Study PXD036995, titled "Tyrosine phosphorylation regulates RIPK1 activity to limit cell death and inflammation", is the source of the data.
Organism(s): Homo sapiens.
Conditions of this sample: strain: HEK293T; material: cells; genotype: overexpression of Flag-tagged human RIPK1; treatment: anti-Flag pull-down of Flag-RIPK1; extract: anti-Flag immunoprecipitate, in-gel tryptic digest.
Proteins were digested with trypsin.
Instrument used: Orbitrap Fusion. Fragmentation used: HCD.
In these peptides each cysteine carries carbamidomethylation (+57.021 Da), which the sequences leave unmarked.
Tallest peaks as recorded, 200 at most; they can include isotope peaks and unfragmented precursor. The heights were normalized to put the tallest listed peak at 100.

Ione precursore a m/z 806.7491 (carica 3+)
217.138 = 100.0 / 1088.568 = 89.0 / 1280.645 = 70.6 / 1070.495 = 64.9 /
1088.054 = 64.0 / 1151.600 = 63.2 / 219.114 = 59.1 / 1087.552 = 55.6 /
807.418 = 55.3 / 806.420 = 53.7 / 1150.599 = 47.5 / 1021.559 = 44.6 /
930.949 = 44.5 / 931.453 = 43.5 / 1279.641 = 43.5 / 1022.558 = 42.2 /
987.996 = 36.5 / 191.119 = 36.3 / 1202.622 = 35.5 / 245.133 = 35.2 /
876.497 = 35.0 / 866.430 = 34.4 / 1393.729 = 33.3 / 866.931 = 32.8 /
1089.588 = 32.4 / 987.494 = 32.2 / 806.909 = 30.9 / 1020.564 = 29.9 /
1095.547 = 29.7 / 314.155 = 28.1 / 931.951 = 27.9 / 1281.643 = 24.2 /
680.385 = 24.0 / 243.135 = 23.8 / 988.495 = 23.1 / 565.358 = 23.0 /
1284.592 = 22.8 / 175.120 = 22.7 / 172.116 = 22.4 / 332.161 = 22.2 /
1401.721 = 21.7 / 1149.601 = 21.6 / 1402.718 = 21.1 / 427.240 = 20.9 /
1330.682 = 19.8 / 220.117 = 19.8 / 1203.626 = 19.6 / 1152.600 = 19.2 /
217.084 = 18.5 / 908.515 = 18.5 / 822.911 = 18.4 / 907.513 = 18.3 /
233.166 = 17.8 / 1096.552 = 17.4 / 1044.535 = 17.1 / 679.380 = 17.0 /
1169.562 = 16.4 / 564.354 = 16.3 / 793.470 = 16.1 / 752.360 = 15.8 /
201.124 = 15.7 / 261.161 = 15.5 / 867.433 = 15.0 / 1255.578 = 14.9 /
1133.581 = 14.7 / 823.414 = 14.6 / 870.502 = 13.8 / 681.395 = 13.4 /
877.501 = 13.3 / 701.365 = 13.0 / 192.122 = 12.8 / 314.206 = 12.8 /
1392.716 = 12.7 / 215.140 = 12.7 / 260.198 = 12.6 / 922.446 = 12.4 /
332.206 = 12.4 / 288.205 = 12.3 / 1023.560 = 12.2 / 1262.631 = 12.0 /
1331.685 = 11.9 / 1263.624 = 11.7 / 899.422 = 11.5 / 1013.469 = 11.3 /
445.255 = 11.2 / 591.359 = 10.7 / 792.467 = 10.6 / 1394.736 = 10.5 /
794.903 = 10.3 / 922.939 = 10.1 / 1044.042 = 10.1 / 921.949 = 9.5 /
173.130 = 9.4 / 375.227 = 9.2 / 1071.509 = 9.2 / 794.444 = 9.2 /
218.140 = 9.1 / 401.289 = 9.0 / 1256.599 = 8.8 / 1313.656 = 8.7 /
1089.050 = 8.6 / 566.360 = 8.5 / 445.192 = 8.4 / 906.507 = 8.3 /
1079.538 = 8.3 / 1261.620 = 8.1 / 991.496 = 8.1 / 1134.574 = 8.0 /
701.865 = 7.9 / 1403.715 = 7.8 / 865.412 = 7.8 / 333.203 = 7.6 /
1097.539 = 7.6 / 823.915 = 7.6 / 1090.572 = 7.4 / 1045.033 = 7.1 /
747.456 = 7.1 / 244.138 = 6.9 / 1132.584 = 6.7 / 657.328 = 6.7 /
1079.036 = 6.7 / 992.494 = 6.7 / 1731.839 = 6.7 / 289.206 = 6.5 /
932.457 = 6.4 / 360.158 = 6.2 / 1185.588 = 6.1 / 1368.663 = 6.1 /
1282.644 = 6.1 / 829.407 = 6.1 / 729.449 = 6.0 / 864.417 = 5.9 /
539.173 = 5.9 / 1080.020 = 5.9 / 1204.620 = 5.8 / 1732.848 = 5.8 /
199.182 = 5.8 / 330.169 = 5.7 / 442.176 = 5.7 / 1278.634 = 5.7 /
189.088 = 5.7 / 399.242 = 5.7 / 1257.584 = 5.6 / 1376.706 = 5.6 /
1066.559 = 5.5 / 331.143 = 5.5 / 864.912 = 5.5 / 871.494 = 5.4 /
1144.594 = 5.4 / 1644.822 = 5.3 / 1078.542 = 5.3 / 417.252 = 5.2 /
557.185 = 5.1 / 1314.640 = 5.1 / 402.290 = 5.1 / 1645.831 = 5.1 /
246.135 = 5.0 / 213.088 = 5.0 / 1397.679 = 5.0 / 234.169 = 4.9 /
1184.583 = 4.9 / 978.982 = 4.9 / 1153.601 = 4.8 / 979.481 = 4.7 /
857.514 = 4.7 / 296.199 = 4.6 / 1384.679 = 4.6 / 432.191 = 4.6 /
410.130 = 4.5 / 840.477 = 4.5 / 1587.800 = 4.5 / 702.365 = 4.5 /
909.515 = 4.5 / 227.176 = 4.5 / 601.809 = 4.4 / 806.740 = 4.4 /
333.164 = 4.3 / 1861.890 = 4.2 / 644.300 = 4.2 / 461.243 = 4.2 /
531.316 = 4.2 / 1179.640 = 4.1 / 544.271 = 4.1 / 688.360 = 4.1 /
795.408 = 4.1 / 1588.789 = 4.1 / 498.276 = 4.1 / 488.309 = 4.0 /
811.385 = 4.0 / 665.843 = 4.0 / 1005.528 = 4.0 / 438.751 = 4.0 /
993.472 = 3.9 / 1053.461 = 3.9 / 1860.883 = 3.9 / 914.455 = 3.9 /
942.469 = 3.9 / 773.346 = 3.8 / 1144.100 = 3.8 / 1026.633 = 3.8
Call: MISLIESGWAQNPDERPSFLK
Probability correct: 99%
Theoretical neutral mass: 2417.2049 Da
Share of listed intensity explained: 38%
Source protein: Receptor-interacting serine/threonine-protein kinase 2 (RIPK2, O43353)
Taxon: Homo sapiens
Observed mass: 2417.225 Da
Interpreted peaks:
- a_2, 217.138
- y_19++ isotope, 1088.054
- y_19++, 1087.552
- y_16++, 930.949
- y_16++ isotope, 931.453
- y_17++ isotope, 987.996
- y_10, 1202.622
- b_2, 245.133
- y_7, 876.497
- y_15++, 866.430
- y_15++ isotope, 866.931
- y_17++, 987.494
- b_3-H2O, 314.155
- y_16++ 2nd isotope, 931.951
- y_17++ 2nd isotope, 988.495
- b_3, 332.161
- y_12, 1401.721
- y_12 isotope, 1402.718
- b_4-H2O, 427.240
- y_11, 1330.682
- y_10 isotope, 1203.626
- y_14++, 822.911
- y_18++ isotope, 1044.535
- y_15++ 2nd isotope, 867.433
- y_14++ isotope, 823.414
- y_7 isotope, 877.501
- y_12++, 701.365
- int. ISL, 314.206
- y_2, 260.198
- y_16-NH3++, 922.446
- y_11 isotope, 1331.685
- b_4, 445.255
- y_5, 591.359
- y_18++, 1044.042
- y_16-H2O++, 921.949
- a_2 isotope, 218.140
- y_11-NH3, 1313.656
- y_19-H2O++ 2nd isotope, 1079.538
- y_12++ isotope, 701.865
- y_12 2nd isotope, 1403.715
- y_14++ 2nd isotope, 823.915
- y_18++ 2nd isotope, 1045.033
- y_6, 747.456
- y_11-NH3++, 657.328
- y_19-H2O++ isotope, 1079.036
- y_15, 1731.839
- y_16++ 3rd isotope, 932.457
- y_10-NH3, 1185.588
- y_6-H2O, 729.449
- b_19++, 1080.020
- y_10 2nd isotope, 1204.620
- y_15 isotope, 1732.848
- int. IES, 330.169
- int. SGW, 331.143
- y_20++ isotope, 1144.594
- y_14, 1644.822
- y_19-H2O++, 1078.542
- a_4, 417.252
- y_14 isotope, 1645.831
- b_2 isotope, 246.135
- y_17-NH3++, 978.982
- y_17-NH3++ isotope, 979.481
- int. ISL-H2O, 296.199
- y_12-NH3, 1384.679
- y_13, 1587.800
- y_12++ 2nd isotope, 702.365
- y_10++, 601.809
- b_3 isotope, 333.164
- y_16 isotope, 1861.890
- y_11++, 665.843
- y_7++, 438.751
- y_16, 1860.883
- y_20++, 1144.100